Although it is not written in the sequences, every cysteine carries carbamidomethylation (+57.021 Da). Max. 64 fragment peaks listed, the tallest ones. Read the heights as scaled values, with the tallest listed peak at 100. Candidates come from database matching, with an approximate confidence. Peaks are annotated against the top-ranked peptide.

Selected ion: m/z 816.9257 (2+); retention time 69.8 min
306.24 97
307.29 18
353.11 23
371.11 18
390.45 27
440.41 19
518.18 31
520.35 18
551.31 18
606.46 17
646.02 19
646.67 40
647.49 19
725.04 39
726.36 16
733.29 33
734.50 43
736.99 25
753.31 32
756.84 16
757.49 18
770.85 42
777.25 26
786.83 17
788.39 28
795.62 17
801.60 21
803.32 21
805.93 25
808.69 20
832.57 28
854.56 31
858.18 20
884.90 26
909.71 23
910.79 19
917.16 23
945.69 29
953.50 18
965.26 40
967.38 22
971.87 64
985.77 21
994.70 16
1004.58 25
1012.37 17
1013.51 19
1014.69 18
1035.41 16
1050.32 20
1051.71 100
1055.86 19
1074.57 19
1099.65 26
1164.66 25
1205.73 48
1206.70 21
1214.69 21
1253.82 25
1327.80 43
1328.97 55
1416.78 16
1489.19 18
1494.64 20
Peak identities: y2 +MR at 306.24, y4 +PD at 518.18, y5 +K at 646.67, y6 +S at 733.29, y7 +V at 832.57, y8 +I at 945.69, y9 +E at 1074.57, y10 +M at 1205.73, b8 at 801.60, b13 at 1327.80, y5 iso1 at 647.49, y10 iso1 at 1206.70
First choice: SGVALMEIVSKPDMR
Posterior probability: 98%
Mods: none | Molecular formula: C69H121N19O22S2 | Calculated mass: 1631.8375 Da | Intensity explained: 24% | Bond coverage: 8 of 14 | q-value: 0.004 | Species: Rhizobium leguminosarum | Stretches of unproven order: S1-L5, P12-D13, M14-R15

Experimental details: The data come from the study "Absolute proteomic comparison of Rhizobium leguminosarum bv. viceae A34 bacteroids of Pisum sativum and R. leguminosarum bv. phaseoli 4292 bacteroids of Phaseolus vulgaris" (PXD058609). enzyme=trypsin. Precursors were fragmented using CID; instrument: LTQ Orbitrap. Fragment m/z values are accurate only to about 0.5.